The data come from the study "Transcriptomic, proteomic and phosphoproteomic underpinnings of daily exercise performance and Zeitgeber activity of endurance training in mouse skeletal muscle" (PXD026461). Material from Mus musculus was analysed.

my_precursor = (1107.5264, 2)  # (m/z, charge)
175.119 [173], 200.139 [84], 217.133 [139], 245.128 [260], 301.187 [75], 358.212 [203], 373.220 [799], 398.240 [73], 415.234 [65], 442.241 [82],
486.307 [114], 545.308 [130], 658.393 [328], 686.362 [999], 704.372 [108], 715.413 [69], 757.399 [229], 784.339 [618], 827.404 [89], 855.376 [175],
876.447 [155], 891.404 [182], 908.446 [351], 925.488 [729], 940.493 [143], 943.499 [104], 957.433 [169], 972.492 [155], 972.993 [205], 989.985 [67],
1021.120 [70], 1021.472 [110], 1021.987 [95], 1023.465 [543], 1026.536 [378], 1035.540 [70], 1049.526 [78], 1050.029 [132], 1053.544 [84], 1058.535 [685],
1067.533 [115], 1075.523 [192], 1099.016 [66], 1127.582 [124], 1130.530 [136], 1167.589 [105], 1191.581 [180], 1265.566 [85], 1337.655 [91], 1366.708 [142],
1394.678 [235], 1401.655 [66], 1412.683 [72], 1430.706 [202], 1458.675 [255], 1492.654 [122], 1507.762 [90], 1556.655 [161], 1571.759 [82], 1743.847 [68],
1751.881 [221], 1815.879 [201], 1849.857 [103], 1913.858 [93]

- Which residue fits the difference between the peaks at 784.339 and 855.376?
  That is a gap of 71.037, so it matches alanine (A) (residue mass 71.037).

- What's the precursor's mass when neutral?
  Applying (m/z − 1.00728) × 2 yields 2213.038 Da.

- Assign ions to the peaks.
  y1: 175.119
internal-AK: 200.139
internal-PF-CO: 217.133
internal-PF: 245.128
b3: 301.187
internal-PFL: 358.212
y3: 373.220
b4: 398.240
internal-PFLG: 415.234
y4-H3PO4: 442.241
internal-KPFL: 486.307
b5: 545.308
b6: 658.393
y6-H3PO4: 686.362
b7: 715.413
y7-H3PO4: 757.399
y6: 784.339
y7: 855.376
y17-H3PO4++: 908.446
y9-H3PO4: 925.488
y17++: 957.433
y18-H3PO4++: 972.492
y18-H3PO4++ iso1: 972.993
y18++: 1021.472
y18++ iso1: 1021.987
y9: 1023.465
y10-H3PO4: 1053.544
precursor-H3PO4++: 1058.535
precursor-CH4SO++: 1075.523
precursor-NH3++: 1099.016
b11-CH4SO: 1127.582
y11-H3PO4: 1167.589
b11: 1191.581
y11: 1265.566
b14-CH4SO: 1366.708
y13-H3PO4: 1401.655
b14: 1430.706
y14-H3PO4: 1458.675
y14-CH4SO: 1492.654
y14: 1556.655
y15-H3PO4: 1571.759
b17-H3PO4: 1743.847
y17-H3PO4: 1815.879
y17-CH4SO: 1849.857
y17: 1913.858

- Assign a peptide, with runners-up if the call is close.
  TAKPFLGSM[Oxidation]NQPAAPFS[Phospho]PTR - 0.99